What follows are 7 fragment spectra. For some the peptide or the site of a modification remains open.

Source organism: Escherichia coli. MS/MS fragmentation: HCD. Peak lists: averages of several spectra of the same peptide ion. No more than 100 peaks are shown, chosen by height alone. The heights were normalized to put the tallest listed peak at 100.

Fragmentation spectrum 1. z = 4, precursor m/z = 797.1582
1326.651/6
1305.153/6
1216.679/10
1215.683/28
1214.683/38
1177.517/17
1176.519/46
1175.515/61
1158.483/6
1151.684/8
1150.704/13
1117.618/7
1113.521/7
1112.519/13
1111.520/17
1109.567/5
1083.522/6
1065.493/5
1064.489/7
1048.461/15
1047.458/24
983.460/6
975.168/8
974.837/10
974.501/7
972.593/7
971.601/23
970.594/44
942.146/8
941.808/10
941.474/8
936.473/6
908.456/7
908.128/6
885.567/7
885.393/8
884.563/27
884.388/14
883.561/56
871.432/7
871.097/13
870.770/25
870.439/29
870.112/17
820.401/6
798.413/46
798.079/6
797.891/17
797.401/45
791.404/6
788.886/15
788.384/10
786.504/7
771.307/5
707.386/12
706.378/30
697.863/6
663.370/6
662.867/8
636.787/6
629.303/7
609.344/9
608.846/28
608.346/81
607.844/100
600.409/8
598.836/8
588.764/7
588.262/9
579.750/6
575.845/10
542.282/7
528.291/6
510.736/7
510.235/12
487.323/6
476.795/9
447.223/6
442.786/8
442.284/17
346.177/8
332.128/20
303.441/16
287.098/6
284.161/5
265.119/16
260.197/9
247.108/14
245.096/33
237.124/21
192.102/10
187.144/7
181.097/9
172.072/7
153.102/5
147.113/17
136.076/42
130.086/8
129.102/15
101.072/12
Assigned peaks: 147.113 = y1, 260.197 = y2, 706.378 = y6, 936.473 = y8, 1083.522 = y9, 1326.651 = y12, 820.401 = y15++, 941.474 = y17++, 870.112 = y24+++, 974.501 = y27+++, 265.119 = b2, 129.102 = y1-H2O, 130.086 = y1-NH3, 247.108 = b2-H2O, 346.177 = b3-H2O, 447.223 = b4-H2O, 237.124 = a2, 136.076 = imm. Y, 707.386 = y6 isotope, 870.439 = y24+++ isotope, 870.770 = y24+++ 2nd isotope, 871.097 = y24+++ 3rd isotope, 974.837 = y27+++ isotope, 975.168 = y27+++ 2nd isotope
Potential peptides:
#1 YTVTLPDGTKVEELNKATAAM(ox)MVPFDSIK: moderate, 75%
#2 YTVTLPDGTKVEELNKATAAMM(ox)VPFDSIK: very low, 15%
Too few site-determining ions to place the modification firmly.
Taxon: Escherichia coli

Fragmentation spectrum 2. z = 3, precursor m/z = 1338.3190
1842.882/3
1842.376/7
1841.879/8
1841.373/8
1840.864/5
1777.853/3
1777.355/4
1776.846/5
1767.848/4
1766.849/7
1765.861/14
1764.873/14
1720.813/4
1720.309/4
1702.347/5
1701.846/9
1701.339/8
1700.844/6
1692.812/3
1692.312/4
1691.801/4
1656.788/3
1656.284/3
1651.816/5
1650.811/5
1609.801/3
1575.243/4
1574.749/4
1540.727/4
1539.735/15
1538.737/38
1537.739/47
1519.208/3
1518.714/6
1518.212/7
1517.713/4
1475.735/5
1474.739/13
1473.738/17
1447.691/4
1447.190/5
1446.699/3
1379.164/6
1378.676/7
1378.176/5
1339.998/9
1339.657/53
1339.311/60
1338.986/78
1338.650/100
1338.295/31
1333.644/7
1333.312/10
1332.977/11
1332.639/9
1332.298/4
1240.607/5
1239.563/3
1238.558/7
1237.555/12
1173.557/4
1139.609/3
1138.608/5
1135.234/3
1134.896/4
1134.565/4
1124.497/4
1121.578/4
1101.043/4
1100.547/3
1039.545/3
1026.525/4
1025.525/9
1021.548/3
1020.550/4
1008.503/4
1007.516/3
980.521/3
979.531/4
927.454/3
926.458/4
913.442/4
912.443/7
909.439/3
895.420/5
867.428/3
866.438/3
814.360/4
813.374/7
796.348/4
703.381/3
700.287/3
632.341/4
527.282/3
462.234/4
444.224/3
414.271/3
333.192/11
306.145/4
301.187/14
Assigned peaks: 333.192 = y2, 462.234 = y3, 632.341 = y5, 703.381 = y6, 866.438 = y7, 979.531 = y8, 1100.547 = y18++, 1378.176 = y23++, 1446.699 = y24++, 1700.844 = y29++, 1121.578 = b10, 1517.713 = b26++, 1840.864 = b32++, 444.224 = y3-H2O, 1691.801 = y14-H2O, 1240.607 = b11-H2O, 1332.298 = precursor-H2O+++, 867.428 = y7 isotope, 980.521 = y8 isotope, 1101.043 = y18++ isotope, 1332.639 = precursor-H2O+++ isotope, 1332.977 = precursor-H2O+++ 2nd isotope, 1333.312 = precursor-H2O+++ 3rd isotope, 1378.676 = y23++ isotope, 1379.164 = y23++ 2nd isotope, 1447.190 = y24++ isotope, 1447.691 = y24++ 2nd isotope, 1518.212 = b26++ isotope, 1518.714 = b26++ 2nd isotope, 1519.208 = b26++ 3rd isotope, 1692.812 = y14-H2O isotope, 1701.339 = y29++ isotope, 1701.846 = y29++ 2nd isotope, 1702.347 = y29++ 3rd isotope, 1841.373 = b32++ isotope, 1841.879 = b32++ 2nd isotope, 1842.376 = b32++ 3rd isotope
Potential peptides:
#1 YYQGTPSPVKHPELTDMVIFRENSEDIYAGIEWK: high, 90%
Taxon: Escherichia coli
Residues whose order the peaks leave open: Y1-T5, P6-K10, P12-D16, M17-D26, G30-I31, W33-K34

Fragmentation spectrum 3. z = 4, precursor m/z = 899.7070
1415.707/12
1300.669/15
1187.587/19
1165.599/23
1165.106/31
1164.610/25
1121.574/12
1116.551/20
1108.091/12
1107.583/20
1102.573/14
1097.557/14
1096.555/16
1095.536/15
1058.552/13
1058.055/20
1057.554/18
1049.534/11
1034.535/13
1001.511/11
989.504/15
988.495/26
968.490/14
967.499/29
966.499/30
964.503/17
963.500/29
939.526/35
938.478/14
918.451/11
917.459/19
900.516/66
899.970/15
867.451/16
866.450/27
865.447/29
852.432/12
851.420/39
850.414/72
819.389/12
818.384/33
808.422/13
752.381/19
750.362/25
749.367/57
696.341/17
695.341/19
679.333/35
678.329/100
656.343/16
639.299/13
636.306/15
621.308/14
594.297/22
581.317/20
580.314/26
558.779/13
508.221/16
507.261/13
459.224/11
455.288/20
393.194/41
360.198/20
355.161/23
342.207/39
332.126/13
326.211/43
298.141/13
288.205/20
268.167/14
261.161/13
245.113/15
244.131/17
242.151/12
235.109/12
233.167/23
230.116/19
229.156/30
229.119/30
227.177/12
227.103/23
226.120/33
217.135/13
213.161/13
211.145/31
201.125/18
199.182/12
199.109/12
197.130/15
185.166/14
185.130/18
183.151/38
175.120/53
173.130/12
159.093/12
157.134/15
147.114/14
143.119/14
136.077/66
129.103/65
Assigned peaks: 175.120 = y1, 393.194 = y3, 508.221 = y4, 621.308 = y5, 678.329 = y6, 749.367 = y7, 850.414 = y8, 963.500 = y9, 1034.535 = y10, 1121.574 = y11, 656.343 = y18+++, 818.384 = b7, 917.459 = b8, 459.224 = b8++, 988.495 = b9, 1116.551 = b10, 558.779 = b10++, 1187.587 = b11, 594.297 = b11++, 1300.669 = b12, 1415.707 = b13, 1057.554 = b19++, 1164.610 = b21++, 230.116 = int TAG, 242.151 = int AGL, 136.077 = imm. Y, 679.333 = y6 isotope, 750.362 = y7 isotope, 819.389 = b7 isotope, 851.420 = y8 isotope, 852.432 = y8 2nd isotope, 918.451 = b8 isotope, 964.503 = y9 isotope, 989.504 = b9 isotope, 1058.055 = b19++ isotope, 1058.552 = b19++ 2nd isotope, 1165.106 = b21++ isotope, 1165.599 = b21++ 2nd isotope
Potential peptides:
#1 YRSPQADVAQALDTLENKLVDFSALTAGLDMSR: very high, 99%
Residues whose order the peaks leave open: Y1-D7, T14-L15, E16-L19, V20-D21, M31-S32

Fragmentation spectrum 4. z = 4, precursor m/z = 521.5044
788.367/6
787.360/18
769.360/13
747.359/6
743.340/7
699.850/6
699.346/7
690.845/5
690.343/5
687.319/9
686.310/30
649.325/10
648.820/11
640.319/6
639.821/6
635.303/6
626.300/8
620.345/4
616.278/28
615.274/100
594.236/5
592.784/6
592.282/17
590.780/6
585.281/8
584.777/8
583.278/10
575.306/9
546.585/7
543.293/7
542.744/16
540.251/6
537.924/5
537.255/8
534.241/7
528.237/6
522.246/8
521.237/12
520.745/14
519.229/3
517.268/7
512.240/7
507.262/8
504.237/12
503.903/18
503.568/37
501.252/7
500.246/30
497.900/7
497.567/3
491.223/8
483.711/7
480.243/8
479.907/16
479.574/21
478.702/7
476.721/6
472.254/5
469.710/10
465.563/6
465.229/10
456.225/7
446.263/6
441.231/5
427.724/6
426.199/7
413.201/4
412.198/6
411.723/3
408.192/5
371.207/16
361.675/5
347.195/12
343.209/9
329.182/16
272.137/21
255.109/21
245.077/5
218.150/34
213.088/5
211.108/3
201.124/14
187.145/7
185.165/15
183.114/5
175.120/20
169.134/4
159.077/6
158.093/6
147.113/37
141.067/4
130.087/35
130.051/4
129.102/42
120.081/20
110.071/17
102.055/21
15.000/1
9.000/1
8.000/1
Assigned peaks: 147.113 = y1, 218.150 = y2, 347.195 = y3, 446.263 = y4, 575.306 = y5, 542.744 = y10++, 592.282 = y11++, 648.820 = y12++, 699.346 = y13++, 272.137 = b2, 371.207 = b3, 500.246 = b4, 615.274 = b5, 686.310 = b6, 787.360 = b7, 129.102 = y1-H2O, 130.087 = y1-NH3, 201.124 = y2-NH3, 329.182 = y3-H2O, 534.241 = y10-NH3++, 583.278 = y11-H2O++, 639.821 = y12-H2O++, 690.343 = y13-H2O++, 255.109 = b2-NH3, 769.360 = b7-H2O, 343.209 = a3, 472.254 = a4, 245.077 = int ED, 102.055 = imm. E, 501.252 = b4 isotope, 592.784 = y11++ isotope, 616.278 = b5 isotope, 640.319 = y12-H2O++ isotope, 649.325 = y12++ isotope, 687.319 = b6 isotope, 690.845 = y13-H2O++ isotope, 699.850 = y13++ isotope, 788.367 = b7 isotope
Potential peptides:
#1 DRVEDATLVLSVGDEVEAK with a potassium ion in place of a proton (+37.956 Da) (unlocalised): very high, 99%
Taxon: Escherichia coli

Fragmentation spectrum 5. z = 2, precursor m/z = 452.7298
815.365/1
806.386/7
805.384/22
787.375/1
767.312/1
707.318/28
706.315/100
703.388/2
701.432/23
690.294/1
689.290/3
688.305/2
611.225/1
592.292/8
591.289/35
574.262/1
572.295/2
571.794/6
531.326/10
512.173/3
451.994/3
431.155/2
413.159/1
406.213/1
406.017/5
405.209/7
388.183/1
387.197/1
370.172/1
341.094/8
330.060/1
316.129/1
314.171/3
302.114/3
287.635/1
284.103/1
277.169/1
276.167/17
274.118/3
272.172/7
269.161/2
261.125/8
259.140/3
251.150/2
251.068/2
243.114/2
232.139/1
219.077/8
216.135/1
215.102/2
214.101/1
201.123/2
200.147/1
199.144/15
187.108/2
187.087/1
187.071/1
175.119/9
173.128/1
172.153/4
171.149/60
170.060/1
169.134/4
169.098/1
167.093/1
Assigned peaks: 175.119 = y1, 276.167 = y2, 405.209 = y3, 591.289 = y4, 706.315 = y5, 805.384 = y6, 199.144 = b2, 314.171 = b3, 259.140 = y2-NH3, 387.197 = y3-H2O, 388.183 = y3-NH3, 574.262 = y4-NH3, 287.635 = y4-NH3++, 688.305 = y5-H2O, 689.290 = y5-NH3, 787.375 = y6-H2O, 171.149 = a2, 187.108 = int VD-CO, 215.102 = int VD, 274.118 = int DW-CO, 302.114 = int DW, 316.129 = int WE, 431.155 = int DWE, 172.153 = a2 isotope, 200.147 = b2 isotope, 277.169 = y2 isotope, 406.213 = y3 isotope, 592.292 = y4 isotope, 690.294 = y5-NH3 isotope, 707.318 = y5 isotope, 806.386 = y6 isotope
Potential peptides:
#1 VVDWETR: very high, 99%
Taxon: Escherichia coli
Residues whose order the peaks leave open: none

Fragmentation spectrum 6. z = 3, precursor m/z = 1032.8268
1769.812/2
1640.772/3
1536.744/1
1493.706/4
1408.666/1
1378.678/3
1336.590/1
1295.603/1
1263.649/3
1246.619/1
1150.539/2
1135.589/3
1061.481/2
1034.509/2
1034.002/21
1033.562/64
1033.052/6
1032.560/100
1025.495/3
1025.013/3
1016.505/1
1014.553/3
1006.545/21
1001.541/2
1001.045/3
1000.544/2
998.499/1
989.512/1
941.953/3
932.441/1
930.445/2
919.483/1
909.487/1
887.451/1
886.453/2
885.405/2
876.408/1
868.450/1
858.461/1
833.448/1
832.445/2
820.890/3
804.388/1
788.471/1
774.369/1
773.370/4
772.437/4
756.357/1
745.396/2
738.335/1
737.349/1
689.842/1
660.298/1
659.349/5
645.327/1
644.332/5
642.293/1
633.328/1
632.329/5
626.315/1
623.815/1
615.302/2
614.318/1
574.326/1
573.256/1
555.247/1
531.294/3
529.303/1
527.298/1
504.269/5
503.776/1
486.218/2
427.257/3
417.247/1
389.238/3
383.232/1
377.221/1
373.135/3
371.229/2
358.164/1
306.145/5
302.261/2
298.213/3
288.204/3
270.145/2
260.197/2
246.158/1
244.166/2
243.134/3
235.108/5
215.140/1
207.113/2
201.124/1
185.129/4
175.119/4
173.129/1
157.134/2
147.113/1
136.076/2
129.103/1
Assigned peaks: 175.119 = y1, 246.158 = y2, 930.445 = y8, 1150.539 = y10, 1336.590 = y12, 235.108 = b2, 306.145 = b3, 626.315 = y5-NH3, 660.298 = y12-NH3++, 207.113 = a2, 136.076 = imm. Y
Potential peptides:
#1 YAAVTTAVSAEQGAQALQDAGYATDPHYAR: high, 90%
Residues whose order the peaks leave open: Y1-A2, V4-Q18, D19-A20, G21-Y22, A23-Y28

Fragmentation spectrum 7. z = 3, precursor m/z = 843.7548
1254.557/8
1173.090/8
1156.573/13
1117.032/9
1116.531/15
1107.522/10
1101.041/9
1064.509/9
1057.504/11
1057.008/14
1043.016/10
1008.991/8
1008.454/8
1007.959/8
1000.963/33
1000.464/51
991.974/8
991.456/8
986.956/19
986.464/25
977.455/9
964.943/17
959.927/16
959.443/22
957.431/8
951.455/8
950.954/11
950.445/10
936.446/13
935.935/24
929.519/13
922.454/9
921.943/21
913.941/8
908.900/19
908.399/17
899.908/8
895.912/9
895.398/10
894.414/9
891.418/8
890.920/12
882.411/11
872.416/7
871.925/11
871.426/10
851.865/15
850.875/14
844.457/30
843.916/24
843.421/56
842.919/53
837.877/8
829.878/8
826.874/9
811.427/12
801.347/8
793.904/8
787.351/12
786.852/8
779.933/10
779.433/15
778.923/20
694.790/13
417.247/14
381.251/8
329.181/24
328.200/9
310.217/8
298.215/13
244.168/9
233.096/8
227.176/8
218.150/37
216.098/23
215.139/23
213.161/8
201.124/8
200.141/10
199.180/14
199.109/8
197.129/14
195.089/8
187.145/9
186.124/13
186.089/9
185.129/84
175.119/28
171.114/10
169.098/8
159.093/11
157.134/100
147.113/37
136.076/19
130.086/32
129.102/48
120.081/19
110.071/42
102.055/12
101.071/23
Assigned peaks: 147.113 = y1, 218.150 = y2, 417.247 = y4, 1254.557 = y10, 890.920 = y15++, 959.443 = y16++, 1008.991 = y17++, 1116.531 = y19++, 1173.090 = y20++, 185.129 = b2, 298.215 = b3, 935.935 = b16++, 1000.464 = b17++, 1057.008 = b18++, 1156.573 = b20++, 129.102 = y1-H2O, 130.086 = y1-NH3, 200.141 = y2-H2O, 201.124 = y2-NH3, 328.200 = y3-H2O, 329.181 = y3-NH3, 882.411 = y15-NH3++, 950.445 = y16-H2O++, 1107.522 = y19-H2O++, 381.251 = b4-H2O, 991.456 = b17-H2O++, 991.974 = b17-NH3++, 157.134 = a2, 171.114 = int GL, 187.145 = int LT-CO, 195.089 = int HG, 197.129 = int LT-H2O, 199.180 = int LL-CO, 215.139 = int LT, 216.098 = int TN, 227.176 = int LL, 101.071 = imm. Q, 102.055 = imm. E, 110.071 = imm. H, 159.093 = imm. W, 891.418 = y15++ isotope, 936.446 = b16++ isotope, 950.954 = y16-H2O++ isotope, 951.455 = y16-H2O++ 2nd isotope, 1000.963 = b17++ isotope, 1057.504 = b18++ isotope, 1117.032 = y19++ isotope
Potential peptides:
#1 ALLTNVHGLNLENWQEELAQAK and a potassium ion in place of a proton (+37.956 Da), position not fixed by the fragments: very high, 99%
Taxon: Escherichia coli